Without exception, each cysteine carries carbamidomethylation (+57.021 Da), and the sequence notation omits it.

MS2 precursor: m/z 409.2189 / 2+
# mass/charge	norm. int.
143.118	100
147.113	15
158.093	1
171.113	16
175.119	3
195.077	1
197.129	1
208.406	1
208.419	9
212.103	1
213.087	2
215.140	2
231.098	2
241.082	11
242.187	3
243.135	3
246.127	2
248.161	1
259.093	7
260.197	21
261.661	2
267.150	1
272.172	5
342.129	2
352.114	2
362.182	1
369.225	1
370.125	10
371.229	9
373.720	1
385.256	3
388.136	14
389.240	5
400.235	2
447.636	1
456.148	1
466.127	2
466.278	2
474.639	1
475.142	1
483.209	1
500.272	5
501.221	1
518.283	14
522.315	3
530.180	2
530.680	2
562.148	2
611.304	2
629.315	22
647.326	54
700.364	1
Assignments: 147.113: y1; 260.197: y2; 389.240: y3; 518.283: y4; 647.326: y5; 171.113: b2; 242.187: y2-H2O; 371.229: y3-H2O; 500.272: y4-H2O; 629.315: y5-H2O; 143.118: a2; 215.140: internal LE-CO; 231.098: internal EE-CO; 241.082: internal EE-H2O; 243.135: internal LE; 259.093: internal EE; 370.125: internal EEE-H2O; 388.136: internal EEE; 501.221: internal LEEE
Top hit: GLEEELK (0.95)
Formula: C35H60N8O14

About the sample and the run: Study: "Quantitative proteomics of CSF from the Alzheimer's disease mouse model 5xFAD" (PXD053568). Species sampled: Mus musculus. Recorded for this sample: material: cerebrospinal fluid. Proteins were proteolysed with trypsin. Run on Q Exactive HF, fragmented with HCD.